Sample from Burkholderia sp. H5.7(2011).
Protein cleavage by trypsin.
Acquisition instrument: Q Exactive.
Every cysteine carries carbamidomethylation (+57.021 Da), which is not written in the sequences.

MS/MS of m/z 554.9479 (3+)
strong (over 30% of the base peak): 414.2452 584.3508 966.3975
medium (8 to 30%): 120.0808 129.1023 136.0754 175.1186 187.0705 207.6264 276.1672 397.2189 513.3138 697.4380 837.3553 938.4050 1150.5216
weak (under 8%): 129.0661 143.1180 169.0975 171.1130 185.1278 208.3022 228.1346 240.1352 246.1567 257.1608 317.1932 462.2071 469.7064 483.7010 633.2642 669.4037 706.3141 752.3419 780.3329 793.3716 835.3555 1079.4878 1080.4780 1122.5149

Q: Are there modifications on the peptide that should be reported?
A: Negative.

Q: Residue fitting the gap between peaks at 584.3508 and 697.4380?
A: The peaks are 113.0872 apart, matching leucine or isoleucine (L/I) with residue mass 113.0841.

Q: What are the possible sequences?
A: {"MERDTFGEIAVPAAR": "firm, 99%"}

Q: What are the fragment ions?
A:
414.2452,y4
966.3975,b8
584.3508,y6
513.3138,y5
120.0808,Imm-F
207.6264,y4++
175.1186,y1
1150.5216,b10
837.3553,b7
938.4050,a8
697.4380,y7
397.2189,y4-NH3
187.0705,int. GE
780.3329,b6
1079.4878,b9
483.7010,b8++
143.1180,int. AV-CO
317.1932,y3
185.1278,int. IA
169.0975,int. PA
633.2642,b5
752.3419,a6
257.1608,y5++
171.1130,int. AV
246.1567,y2
240.1352,int. PAA